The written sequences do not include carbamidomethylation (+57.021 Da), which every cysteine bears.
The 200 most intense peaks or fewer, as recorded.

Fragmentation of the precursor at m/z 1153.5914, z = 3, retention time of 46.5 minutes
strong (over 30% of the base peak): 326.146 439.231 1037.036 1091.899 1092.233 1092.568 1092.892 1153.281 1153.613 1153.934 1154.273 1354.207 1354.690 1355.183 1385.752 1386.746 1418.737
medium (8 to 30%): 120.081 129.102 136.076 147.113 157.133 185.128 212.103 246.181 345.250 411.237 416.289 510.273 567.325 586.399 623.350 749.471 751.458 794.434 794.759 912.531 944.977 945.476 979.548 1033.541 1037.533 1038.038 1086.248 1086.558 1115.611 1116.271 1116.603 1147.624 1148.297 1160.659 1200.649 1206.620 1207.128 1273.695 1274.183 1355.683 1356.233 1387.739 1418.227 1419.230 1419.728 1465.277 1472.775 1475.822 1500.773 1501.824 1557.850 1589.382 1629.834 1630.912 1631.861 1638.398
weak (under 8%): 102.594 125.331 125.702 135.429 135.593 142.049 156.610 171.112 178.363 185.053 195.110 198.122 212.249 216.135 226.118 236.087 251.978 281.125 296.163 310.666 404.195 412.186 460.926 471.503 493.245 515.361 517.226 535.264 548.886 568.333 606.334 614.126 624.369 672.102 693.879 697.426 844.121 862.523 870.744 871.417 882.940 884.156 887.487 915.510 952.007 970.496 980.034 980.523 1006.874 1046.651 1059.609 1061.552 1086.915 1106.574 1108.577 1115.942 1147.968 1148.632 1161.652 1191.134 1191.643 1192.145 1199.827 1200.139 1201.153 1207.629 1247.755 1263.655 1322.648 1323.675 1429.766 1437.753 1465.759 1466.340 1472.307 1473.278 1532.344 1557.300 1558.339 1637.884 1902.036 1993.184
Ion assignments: y1 at 147.113; y2 at 246.181; y3 at 345.250; y4 at 416.289; y5 at 515.361; y6 at 586.399; y7 at 749.471; y8 at 912.531; y9 at 1059.609; y10 at 1160.659; y12 at 1385.752; y13 at 1500.773; y14 at 1629.834; y19 2+ at 1106.574; y21 2+ at 1206.620; y24 2+ at 1354.207; y25 2+ at 1418.227; b2 at 185.128; b5 at 510.273; b6 at 623.350; b7 at 751.458; b10 at 1046.651; b18 2+ at 979.548; b19 2+ at 1037.036; b22 2+ at 1200.139; b28 2+ at 1557.300; y1-H2O at 129.102; y26-H2O 2+ at 1465.759; b5-NH3 at 493.245; b6-NH3 at 606.334; b22-H2O 2+ at 1191.134; a2 at 157.133; precursor-NH3 3+ at 1147.624; precursor 3+ at 1153.281; PNNL internal at 439.231; Imm-F at 120.081; Imm-Y at 136.076; b19 2+ M+1 at 1037.533; b19 2+ M+2 at 1038.038; precursor-NH3 3+ M+1 at 1147.968; precursor-NH3 3+ M+2 at 1148.297; precursor-NH3 3+ M+3 at 1148.632; precursor 3+ M+1 at 1153.613; y10 M+1 at 1161.652; b22-H2O 2+ M+1 at 1191.643; b22-H2O 2+ M+2 at 1192.145; b22 2+ M+1 at 1200.649; b22 2+ M+2 at 1201.153; y21 2+ M+1 at 1207.128; y21 2+ M+2 at 1207.629; y12 M+1 at 1386.746; y12 M+2 at 1387.739; y25 2+ M+1 at 1418.737; y25 2+ M+2 at 1419.230; y25 2+ M+3 at 1419.728
Best candidate: LAPNNLKPVVAEFYGSKEDPQTFYYAVAVVK picked at isotope +1 (prob. 90%)
Modifications: none
Theoretical neutral mass: 3456.7969 Da
Share of listed intensity explained: 42%
Measured neutral mass: 3457.752 Da (M+1 peak)
Order not shown by the fragments: L1-A2, P3-N5, P8-V10, A11-E12, F13-K17, P20-Q21

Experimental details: Organism: Homo sapiens. Method used for fragmentation: HCD.